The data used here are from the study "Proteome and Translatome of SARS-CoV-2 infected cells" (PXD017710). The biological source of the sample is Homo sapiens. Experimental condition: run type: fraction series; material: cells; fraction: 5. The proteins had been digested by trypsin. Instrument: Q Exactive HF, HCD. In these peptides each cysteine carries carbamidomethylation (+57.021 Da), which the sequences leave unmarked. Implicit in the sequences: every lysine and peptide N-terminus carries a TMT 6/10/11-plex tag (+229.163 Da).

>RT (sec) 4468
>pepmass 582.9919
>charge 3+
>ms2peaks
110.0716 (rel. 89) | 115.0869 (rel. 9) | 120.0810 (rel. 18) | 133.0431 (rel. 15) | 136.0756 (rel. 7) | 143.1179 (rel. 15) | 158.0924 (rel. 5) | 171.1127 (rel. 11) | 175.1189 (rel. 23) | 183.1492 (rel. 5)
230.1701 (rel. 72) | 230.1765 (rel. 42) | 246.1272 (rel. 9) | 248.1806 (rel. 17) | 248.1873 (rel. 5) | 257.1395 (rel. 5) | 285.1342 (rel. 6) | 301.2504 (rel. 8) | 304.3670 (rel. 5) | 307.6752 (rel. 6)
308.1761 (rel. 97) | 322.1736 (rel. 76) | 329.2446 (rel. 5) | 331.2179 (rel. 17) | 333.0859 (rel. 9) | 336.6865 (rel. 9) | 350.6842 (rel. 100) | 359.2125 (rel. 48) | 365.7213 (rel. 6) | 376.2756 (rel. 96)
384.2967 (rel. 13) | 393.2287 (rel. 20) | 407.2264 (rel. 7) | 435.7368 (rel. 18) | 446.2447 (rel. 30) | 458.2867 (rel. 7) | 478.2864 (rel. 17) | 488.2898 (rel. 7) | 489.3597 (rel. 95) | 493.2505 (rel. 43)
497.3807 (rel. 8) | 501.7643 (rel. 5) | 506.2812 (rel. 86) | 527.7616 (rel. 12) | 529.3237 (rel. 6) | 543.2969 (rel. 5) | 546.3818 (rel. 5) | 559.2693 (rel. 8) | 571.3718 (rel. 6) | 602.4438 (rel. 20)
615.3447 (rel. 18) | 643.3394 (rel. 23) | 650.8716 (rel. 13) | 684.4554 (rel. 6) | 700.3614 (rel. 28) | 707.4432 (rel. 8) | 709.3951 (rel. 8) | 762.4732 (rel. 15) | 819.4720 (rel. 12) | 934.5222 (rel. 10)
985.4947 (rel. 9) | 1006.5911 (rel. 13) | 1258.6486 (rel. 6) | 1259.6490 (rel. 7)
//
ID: EFHGLGDCIIK
Estimated probability: 99%
Next best: none
Formula: C73[13C]8H129N17[15N]2O21S | Monoisotopic mass: 1745.9540 Da | Mass error: -0.1 ppm | Matched intensity: 68% | Backbone bonds with an ion: 10 of 10 | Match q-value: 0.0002 | Protein match: ADP/ATP translocase 1 (SLC25A4, P12235) | Protein positions: 153-163 | Residues the ladder does not order: none
Identified fragments:
110.07  H immonium
120.08  F immonium
133.04  C(cam) immonium
143.12  int GL-28
171.11  int GL
230.17  intact tag
257.14  int FH-28
285.13  int FH
322.17  b3(2+)
331.22  a1
333.09  int GDC
350.68  b4(2+)
359.21  b1
376.28  y1
407.23  b5(2+)
435.74  b6(2+)
478.29  a2
489.36  y2
493.25  b7(2+)
506.28  b2
602.44  y3
615.34  a3
643.34  b3
700.36  b4
762.47  y4
934.52  y6
985.49  b7